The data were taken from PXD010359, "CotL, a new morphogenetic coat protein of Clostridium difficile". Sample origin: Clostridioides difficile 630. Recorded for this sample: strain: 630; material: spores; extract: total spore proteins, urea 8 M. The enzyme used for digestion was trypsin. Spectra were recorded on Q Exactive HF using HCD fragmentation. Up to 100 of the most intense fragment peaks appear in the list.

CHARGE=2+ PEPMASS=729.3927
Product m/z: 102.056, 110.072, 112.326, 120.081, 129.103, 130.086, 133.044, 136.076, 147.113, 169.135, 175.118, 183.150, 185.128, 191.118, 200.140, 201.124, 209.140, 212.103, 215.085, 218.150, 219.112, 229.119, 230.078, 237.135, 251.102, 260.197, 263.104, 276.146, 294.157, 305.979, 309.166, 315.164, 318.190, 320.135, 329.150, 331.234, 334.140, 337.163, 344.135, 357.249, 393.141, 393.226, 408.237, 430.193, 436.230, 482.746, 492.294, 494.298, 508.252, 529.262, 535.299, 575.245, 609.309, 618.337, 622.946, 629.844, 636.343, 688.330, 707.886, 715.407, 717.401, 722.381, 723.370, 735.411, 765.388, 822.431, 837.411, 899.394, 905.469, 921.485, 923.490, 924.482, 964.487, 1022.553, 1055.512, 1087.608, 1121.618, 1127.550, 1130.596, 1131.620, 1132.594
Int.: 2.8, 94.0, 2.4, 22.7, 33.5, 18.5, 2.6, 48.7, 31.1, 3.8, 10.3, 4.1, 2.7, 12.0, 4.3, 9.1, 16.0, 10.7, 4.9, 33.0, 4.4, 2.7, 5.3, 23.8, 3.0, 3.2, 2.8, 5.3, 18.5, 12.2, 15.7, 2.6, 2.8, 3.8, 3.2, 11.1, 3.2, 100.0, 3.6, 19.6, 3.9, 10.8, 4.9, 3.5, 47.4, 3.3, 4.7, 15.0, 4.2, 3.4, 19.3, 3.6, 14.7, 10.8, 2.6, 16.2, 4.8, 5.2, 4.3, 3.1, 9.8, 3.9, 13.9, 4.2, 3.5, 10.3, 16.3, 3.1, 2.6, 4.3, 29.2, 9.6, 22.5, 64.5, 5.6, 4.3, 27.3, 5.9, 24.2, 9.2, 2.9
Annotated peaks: imm. H at 110.072, y1-H2O at 129.103, y1-NH3 at 130.086, imm. Y at 136.076, y1 at 147.113, int(LA) at 185.128, y2-H2O at 200.140, y2-NH3 at 201.124, int(VH-CO) at 209.140, y2 at 218.150, int(ND) at 230.078, int(VH) at 237.135, a3 at 309.166, int(TVN) at 315.164, y3 at 331.234, b3 at 337.163, int(NDY) at 393.141, a4 at 408.237, int(TVND) at 430.193, b4 at 436.230, b9++ at 482.746, y4 at 494.298, b5 at 535.299, b6-H2O at 618.337, y11++ at 629.844, b6 at 636.343, b7-H2O at 717.401, y6 at 723.370, b7 at 735.411, y7 at 822.431, y8-H2O at 905.469, y8 at 923.490, b9 at 964.487, y9 at 1022.553, y10 at 1121.618, b10 at 1127.550
Candidate: (carb)-GVHVVTVNDYLAK (confidence 90%)
Modified residues: carbamylation on the N-terminus | Chemical formula: C65H104N18O20 | Matched intensity: 71% | Cleavages seen: 10 of 12 | Source protein: Protein translocase subunit SecA 1 (secA1, Q18CN0) | Taxon: Clostridioides difficile | Order taken from the database: G1-V2, N8-D9